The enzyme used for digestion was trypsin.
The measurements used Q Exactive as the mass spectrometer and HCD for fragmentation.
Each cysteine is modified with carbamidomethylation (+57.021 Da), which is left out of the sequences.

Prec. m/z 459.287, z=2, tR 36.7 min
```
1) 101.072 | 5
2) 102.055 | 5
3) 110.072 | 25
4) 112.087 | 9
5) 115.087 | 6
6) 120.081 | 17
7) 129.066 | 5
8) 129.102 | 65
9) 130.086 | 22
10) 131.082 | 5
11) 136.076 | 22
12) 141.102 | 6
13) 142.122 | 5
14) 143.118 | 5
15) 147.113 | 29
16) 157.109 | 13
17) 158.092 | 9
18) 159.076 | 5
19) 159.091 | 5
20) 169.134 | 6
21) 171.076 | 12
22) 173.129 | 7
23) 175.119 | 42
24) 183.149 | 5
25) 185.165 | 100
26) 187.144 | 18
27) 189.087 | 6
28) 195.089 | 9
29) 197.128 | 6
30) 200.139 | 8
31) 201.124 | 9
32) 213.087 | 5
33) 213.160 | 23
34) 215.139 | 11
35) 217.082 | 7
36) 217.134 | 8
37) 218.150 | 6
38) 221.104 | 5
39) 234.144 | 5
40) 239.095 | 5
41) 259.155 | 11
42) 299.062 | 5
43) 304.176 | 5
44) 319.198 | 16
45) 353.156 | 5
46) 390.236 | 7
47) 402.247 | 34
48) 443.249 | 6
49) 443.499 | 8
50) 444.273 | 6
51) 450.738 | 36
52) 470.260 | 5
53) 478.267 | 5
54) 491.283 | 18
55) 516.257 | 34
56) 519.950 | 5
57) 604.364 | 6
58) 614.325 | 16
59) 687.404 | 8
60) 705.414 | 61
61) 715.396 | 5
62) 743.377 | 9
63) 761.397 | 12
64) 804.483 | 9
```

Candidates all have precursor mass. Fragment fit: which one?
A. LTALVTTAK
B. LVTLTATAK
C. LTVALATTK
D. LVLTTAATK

Final answer: B, LVTLTATAK. Matched ions (b and y): 5 for A, 9 for B, 4 for C and 7 for D.

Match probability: 0.99
Fragment matches: 185.165 a2+; 129.102 y1-H2O+; 705.414 y7+; 147.113 y1+; 213.160 b2+; 130.086 y1-NH3+; 491.283 y5+; 319.198 y3+; 201.124 y2-NH3+; 804.483 y8+; 687.404 y7-H2O+; 200.139 y2-H2O+; 390.236 y4+; 604.364 y6+; 218.150 y2+